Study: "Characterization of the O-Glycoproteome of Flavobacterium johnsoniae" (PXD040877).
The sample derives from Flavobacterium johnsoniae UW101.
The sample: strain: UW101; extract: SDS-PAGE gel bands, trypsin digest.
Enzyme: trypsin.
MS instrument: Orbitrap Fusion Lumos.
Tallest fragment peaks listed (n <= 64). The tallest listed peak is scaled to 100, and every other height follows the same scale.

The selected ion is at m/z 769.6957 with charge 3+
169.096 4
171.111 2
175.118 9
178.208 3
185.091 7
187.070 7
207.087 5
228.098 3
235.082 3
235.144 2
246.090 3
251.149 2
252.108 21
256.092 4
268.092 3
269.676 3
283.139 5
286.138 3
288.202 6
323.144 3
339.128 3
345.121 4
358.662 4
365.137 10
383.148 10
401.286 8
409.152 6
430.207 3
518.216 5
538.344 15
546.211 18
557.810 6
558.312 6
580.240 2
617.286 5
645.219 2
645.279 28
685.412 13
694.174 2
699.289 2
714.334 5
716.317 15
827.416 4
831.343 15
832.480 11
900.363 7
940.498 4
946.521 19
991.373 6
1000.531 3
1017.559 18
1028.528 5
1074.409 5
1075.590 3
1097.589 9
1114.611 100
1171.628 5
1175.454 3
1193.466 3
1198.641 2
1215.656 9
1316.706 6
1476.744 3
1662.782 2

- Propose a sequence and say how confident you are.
  HNMYVADC[Carbamidomethyl]TTPANFFHLLR, 99%

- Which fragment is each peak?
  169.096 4 int. PA
171.111 2 int. VA
175.118 9 y1
178.208 3 ?
185.091 7 ?
187.070 7 int. AD
207.087 5 ?
228.098 3 ?
235.082 3 b2-NH3
235.144 2 ?
246.090 3 int. NM
251.149 2 int. HL
252.108 21 b2
256.092 4 ?
268.092 3 ?
269.676 3 y4²⁺
283.139 5 int. PAN
286.138 3 int. VAD
288.202 6 y2
323.144 3 b5²⁺
339.128 3 ?
345.121 4 ?
358.662 4 b6²⁺
365.137 10 b3-H2O
383.148 10 b3
401.286 8 y3
409.152 6 int. NMY
430.207 3 int. PANF
518.216 5 a4
538.344 15 y4
546.211 18 b4
557.810 6 y9²⁺
558.312 6 y9²⁺+i
580.240 2 ?
617.286 5 a5
645.219 2 ?
645.279 28 b5
685.412 13 y5
694.174 2 ?
699.289 2 b6-NH3
714.334 5 int. PANFFH
716.317 15 b6
827.416 4 ?
831.343 15 b7
832.480 11 y6
900.363 7 ?
940.498 4 ?
946.521 19 y7
991.373 6 b8
1000.531 3 y8-NH3
1017.559 18 y8
1028.528 5 ?
1074.409 5 b9-H2O
1075.590 3 ?
1097.589 9 y9-NH3
1114.611 100 y9
1171.628 5 ?
1175.454 3 b10-H2O
1193.466 3 b10
1198.641 2 y10-NH3
1215.656 9 y10
1316.706 6 y11
1476.744 3 y12
1662.782 2 ?

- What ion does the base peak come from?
  The annotation at m/z 1114.611 is y9, which stands for the last 9 residues (PANFFHLLR), charge 1+.

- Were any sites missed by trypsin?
  Count: 0.

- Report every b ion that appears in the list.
  b2, b3, b4, b5, b6, b7, b8 and b10.